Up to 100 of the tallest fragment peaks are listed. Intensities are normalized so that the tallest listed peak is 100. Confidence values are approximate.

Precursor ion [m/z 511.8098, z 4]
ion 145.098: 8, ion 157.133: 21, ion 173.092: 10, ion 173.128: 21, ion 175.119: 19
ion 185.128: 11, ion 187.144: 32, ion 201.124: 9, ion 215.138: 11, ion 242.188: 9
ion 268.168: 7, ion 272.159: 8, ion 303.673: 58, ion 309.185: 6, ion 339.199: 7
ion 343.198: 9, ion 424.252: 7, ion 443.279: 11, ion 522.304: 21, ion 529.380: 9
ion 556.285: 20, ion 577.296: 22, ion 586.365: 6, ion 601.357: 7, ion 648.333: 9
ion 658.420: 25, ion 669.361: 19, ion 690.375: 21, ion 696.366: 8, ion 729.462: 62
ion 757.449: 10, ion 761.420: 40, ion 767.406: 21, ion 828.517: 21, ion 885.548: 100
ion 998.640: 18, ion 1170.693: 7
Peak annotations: 145.10 (internal AT-CO); 157.13 (internal LA-CO); 173.09 (internal AT); 185.13 (internal LA); 187.14 (internal TL-CO); 215.14 (internal TL); 242.19 (b2); 272.16 (internal TLG); 343.20 (internal ATLG); 443.28 (y8++); 529.38 (y4); 577.30 (b5); 658.42 (y5); 690.38 (b6); 729.46 (y6); 761.42 (b7); 828.52 (y7); 885.55 (y8); 998.64 (y9)
Suggested sequence: LKGDYLAIATLGVAEIIRK 0.99
Elemental formula: C94H162N24O26
Precursor error: +0.4 ppm
Explained intensity: 63%
Bond coverage: 10 of 18
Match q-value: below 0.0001
Species: Streptococcus mutans

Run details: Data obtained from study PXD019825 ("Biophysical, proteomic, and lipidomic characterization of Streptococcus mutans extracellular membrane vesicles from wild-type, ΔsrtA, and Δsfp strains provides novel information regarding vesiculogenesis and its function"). In terms of species, the sample is from Streptococcus mutans serotype C. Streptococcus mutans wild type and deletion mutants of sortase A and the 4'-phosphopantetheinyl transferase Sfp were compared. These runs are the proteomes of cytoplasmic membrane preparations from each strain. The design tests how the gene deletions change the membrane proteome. Experimental condition: material: cytoplasmic membrane; medium: Terleckyj defined medium; genotype: wild type. The protein sample was treated with trypsin for digestion. Source instrument: Q Exactive HF.